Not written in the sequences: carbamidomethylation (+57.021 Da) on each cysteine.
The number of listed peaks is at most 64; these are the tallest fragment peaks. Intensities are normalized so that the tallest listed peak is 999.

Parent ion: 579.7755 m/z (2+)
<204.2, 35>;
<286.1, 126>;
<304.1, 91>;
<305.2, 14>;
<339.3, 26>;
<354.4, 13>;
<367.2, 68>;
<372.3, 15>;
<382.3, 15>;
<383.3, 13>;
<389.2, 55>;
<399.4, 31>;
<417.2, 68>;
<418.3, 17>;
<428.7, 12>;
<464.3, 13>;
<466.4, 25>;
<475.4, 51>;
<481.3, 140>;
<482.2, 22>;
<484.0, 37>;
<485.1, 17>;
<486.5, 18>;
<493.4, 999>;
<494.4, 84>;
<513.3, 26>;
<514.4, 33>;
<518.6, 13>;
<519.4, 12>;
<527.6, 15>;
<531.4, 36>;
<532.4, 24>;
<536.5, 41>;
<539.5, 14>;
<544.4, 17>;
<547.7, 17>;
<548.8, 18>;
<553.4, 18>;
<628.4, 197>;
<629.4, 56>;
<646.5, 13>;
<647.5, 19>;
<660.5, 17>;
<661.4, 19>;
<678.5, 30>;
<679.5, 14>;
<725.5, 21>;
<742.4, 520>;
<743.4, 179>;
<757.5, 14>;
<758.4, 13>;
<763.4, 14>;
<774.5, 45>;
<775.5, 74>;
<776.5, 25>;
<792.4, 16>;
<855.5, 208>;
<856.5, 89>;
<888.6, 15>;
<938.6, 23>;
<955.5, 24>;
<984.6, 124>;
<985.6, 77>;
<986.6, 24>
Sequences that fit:
* SSEINFNYGK - confident
Modified residues: none
Molecular formula: C51H75N13O18
Theoretical neutral mass: 1157.5353 Da
Intensity explained: 57%
From protein: Membrane lipoprotein (mhp640, Q5ZZR7)
Location: 169-178
Organism: Mesomycoplasma hyopneumoniae
Neutral mass: 1157.536 Da
Residues whose order the peaks leave open: G9-K10
What each peak is: 204.2 is y2, 286.1 is b3-H2O, 304.1 is b3, 367.2 is y3, 389.2 is a4, 399.4 is b4-H2O, 417.2 is b4, 418.3 is b4+i, 481.3 is y4, 482.2 is y4+i, 513.3 is b5-H2O, 514.4 is b5-NH3, 531.4 is b5, 536.5 is y9^2, 628.4 is y5, 629.4 is y5+i, 678.5 is b6, 679.5 is b6+i, 742.4 is y6, 743.4 is y6+i, 774.5 is b7-H2O, 855.5 is y7, 856.5 is y7+i, 938.6 is b8-NH3, 955.5 is b8, 984.6 is y8, 985.6 is y8+i

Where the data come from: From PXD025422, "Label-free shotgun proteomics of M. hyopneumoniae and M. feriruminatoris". Species in the dataset: Mesomycoplasma hyopneumoniae 232 and Mycoplasma feriruminatoris. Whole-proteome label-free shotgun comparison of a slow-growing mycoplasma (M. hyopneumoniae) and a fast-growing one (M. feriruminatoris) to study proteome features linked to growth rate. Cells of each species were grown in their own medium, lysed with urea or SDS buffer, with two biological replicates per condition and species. Recorded for this sample: strain: 232; material: cells; medium: Hayflick medium without glucose with 0.5% sodium pyruvate; time: 48 h growth. Peptides were generated by digestion with trypsin. Setup: LTQ Orbitrap Velos, CID. MS2 resolution: low (0.5 m/z tolerance).